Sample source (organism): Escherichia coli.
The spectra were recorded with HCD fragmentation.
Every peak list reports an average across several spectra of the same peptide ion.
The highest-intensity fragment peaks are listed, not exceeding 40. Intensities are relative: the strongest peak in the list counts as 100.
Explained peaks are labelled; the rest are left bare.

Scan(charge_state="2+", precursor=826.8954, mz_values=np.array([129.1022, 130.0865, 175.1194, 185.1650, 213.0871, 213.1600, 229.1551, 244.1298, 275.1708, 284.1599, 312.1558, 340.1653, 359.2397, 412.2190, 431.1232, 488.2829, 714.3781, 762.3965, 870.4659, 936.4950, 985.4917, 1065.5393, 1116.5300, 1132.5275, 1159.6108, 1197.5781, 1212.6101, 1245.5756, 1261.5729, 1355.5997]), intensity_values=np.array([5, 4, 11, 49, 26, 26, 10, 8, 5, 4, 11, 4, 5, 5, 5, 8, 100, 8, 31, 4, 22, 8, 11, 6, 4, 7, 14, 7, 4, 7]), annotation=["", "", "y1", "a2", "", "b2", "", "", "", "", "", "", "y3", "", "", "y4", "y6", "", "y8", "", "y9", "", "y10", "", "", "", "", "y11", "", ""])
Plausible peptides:
- VLY(+31.99)EMDGVPEELAR (near certain, 99%)
Mods: dioxidation on Y3
Elemental formula: C71H113N17O26S
Theoretical neutral mass: 1651.7763 Da
Intensity explained: 64%
Protein match: Large ribosomal subunit protein uL16 (rplP, P0ADY7)
Protein's organism: Escherichia coli